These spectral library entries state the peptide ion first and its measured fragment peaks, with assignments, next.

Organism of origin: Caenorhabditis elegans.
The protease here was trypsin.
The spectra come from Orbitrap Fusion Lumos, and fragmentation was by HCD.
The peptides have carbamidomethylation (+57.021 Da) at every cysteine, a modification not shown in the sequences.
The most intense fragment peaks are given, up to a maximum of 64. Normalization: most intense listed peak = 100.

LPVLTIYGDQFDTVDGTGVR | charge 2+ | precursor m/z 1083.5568
114.9594 4
121.8760 3
136.0758 5 Imm-Y
160.1865 4
169.1334 13 internal PV-CO
169.9601 4
174.1608 6
175.1195 11 y1
178.2476 17
183.1497 18 a2
197.1290 31 internal PV
211.1448 32 b2
215.1396 7 internal LT
273.4722 5
282.2187 6 a3
292.2040 6 b3-H2O
296.8105 5
310.2143 76 b3
393.2518 42
395.3040 15 a4
411.2622 17 internal PVLT
423.2992 18 b4
489.2808 100 y5
496.3450 6
506.3365 45 b5-H2O
524.3476 25 b5
549.2661 15
604.3091 14 y6
609.4360 5
619.4232 15 b6-H2O
703.3649 6 y7
804.4244 31 y8
919.4468 11 y9
948.3799 7
986.3755 10
1066.5093 18 y10
1194.5773 23 y11
1195.5782 25 y11 isotope
1309.5966 14 y12
1366.6256 72 y13
1512.6630 7 y14-NH3
1529.6920 99 y14
1642.7704 30 y15
1643.7694 38 y15 isotope
1743.8289 26 y16
1744.8286 40 y16 isotope
1856.9177 11 y17
1857.9012 18
Confidence: 0.99

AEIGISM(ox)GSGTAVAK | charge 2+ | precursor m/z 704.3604
122.1074 3
124.2316 3
124.3217 3
126.3443 4
137.5728 3
143.1190 5 internal IG-CO
143.1365 3
147.1142 4 y1
171.1133 10 internal IG
173.0928 17 a2
178.2463 11
201.0875 58 b2
201.1237 5 y2-NH3
202.6009 5
218.1503 16 y2
235.0744 7 internal SM(ox)
242.1512 6 internal AVA
257.7067 5
269.1512 11
284.1985 6 internal IGI
314.1745 7 b3
317.2188 8 y3
328.1514 19
343.1995 9 a4
371.1946 42 b4
382.2381 7
388.2576 9 y4
404.2055 5
419.2111 6 y9^2
456.2848 11
462.7271 9 y10^2
546.3269 13 y6
604.3289 7 y13^2
686.3389 5
689.2983 8
690.3817 51 y8
773.4191 13 y9-CH4SO
837.4125 19 y9
860.4507 65 y10-CH4SO
877.4030 5
906.4344 8 y10-H2O
924.4487 100 y10
968.4442 6
973.5370 12 y11-CH4SO
1030.5569 34 y12-CH4SO
1037.5323 10 y11
1094.5549 56 y12
1143.6476 7 y13-CH4SO
Confidence: 0.99

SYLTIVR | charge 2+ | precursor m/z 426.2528
110.0716 3
120.0813 3
129.1028 2
136.0764 8 Imm-Y
147.1134 1
158.0931 1 y1-NH3
160.0770 1
173.1296 1
175.1198 15 y1
178.0871 6
178.2444 1
183.1131 1
183.1502 1
185.1657 1 internal IV-CO
187.1450 9 internal LT-CO
191.1192 1
197.1290 2 internal LT-H2O
213.1610 2 internal IV
215.1401 5 internal LT
223.1089 100 a2
223.1580 2
229.0031 1
249.1613 3
251.1040 16 b2
251.1515 3
257.1623 8 y2-NH3
271.0289 1
271.1794 1
274.1892 4 y2
288.2038 1
310.2138 4 internal LTI-H2O
314.2094 1 internal TIV
319.2129 11
328.2260 1 internal LTI
352.2000 2
354.2041 1
370.2480 3 y3-NH3
387.2738 15 y3
444.2940 2
470.3134 1 y4-H2O
471.2992 1 y4-NH3
482.3135 1
488.3219 50 y4
498.3086 2
500.3593 9
557.3786 2
583.3953 9 y5-H2O
584.3912 4
601.4064 77 y5
623.3560 2
637.4177 7
707.3933 1
764.4681 2 y6
Confidence: 0.99

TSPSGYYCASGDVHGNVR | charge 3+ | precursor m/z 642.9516
110.0716 12 Imm-H
136.0764 30 Imm-Y
148.0670 45
148.0786 15
148.0996 16
157.0970 19 internal SP-CO
161.0924 50 a2
175.1180 17 y1
178.2400 18
181.0962 15
183.1512 21
185.0925 36 internal SP
189.0877 31 b2
242.1153 21 internal PSG
273.4127 16
291.6599 46 y5^2
304.1289 16
308.1270 18 internal SGY
324.0988 15
341.1971 28 y6^2
377.1823 33
405.1771 26 internal PSGY
445.2543 95 y4
470.7402 21 y9^2
506.2536 32 y10^2
577.2605 23 y11-H2O^2
580.2623 100 y16^3
582.3147 98 y5
586.2713 64 y11^2
610.8123 19
667.8011 83 y12^2
681.3804 44 y6
777.8462 73 y14^2
812.3491 24 y15-H2O^2
821.3600 95 y15^2
827.3957 23
827.9078 31
853.4315 45 y8
869.8881 53 y16^2
870.3787 45
940.4661 97 y9
1011.5003 97 y10
1058.3832 21
1171.5300 87 y11
1172.5170 34
1334.6188 27
Confidence: 0.99